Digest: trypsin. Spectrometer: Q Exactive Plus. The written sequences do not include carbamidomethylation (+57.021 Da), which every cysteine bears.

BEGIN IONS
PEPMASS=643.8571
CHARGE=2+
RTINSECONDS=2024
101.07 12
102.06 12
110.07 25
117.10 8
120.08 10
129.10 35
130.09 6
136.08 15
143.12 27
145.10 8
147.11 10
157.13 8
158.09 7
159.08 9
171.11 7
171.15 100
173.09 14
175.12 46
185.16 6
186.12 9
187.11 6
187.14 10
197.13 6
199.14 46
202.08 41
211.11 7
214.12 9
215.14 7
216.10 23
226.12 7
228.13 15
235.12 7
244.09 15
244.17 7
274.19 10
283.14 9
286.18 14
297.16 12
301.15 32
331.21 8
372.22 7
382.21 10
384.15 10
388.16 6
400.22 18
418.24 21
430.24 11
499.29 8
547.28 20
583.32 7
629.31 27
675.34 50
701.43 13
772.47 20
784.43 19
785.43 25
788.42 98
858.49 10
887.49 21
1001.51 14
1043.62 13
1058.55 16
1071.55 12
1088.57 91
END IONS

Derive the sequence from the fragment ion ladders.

The precursor is at m/z 643.8571, its charge is 2+, and its neutral mass is 1285.700 Da.

y-ion series, C-terminus onward, starting at 19.018 (water plus a proton):
y1 175.12: +156.10 = R
y2 274.19: +99.07 = V
y3 331.21: +57.02 = G
y4 418.24: +87.03 = S
y5 547.28: +129.04 = E
y6 675.34: +128.06 = Q
y7 788.42: +113.08 = L/I
y8 887.49: +99.07 = V
y10 1088.57: +201.08 = perhaps N + S (order unknown)
From the final y ion to the full peptide (MH+): 198.14 = tentatively V + V

Stepping through the b ions from the N-terminus, beginning from a proton (1.007):
b2 199.14: +198.13 = tentatively V + V
b3 286.18: +87.04 = S
b4 400.22: +114.04 = N
b5 499.29: +99.07 = V

Together the steps give <198.13>SNVLQESGVR, with each open stretch written as its mass. Leu and Ile weigh the same, so both are written L.

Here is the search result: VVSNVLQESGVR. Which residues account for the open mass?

- VV: calculated 198.137, observed 198.13
Total: 1285.699 Da calculated, 1285.700 Da from the precursor.

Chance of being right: 99%
Interpreted peaks:
m/z 101.07: imm. Q
m/z 102.06: imm. E
m/z 158.09: y1-NH3
m/z 171.15: a2
m/z 175.12: y1
m/z 186.12: int(NV-CO)
m/z 187.11: int(VS)
m/z 199.14: b2
m/z 202.08: int(SN)
m/z 214.12: int(NV)
m/z 274.19: y2
m/z 283.14: int(VSN-H2O)
m/z 286.18: b3
m/z 301.15: int(VSN)
m/z 331.21: y3
m/z 372.22: a4
m/z 382.21: b4-H2O
m/z 400.22: b4
m/z 418.24: y4
m/z 499.29: b5
m/z 547.28: y5
m/z 675.34: y6
m/z 788.42: y7
m/z 887.49: y8
m/z 1071.55: y10-NH3
m/z 1088.57: y10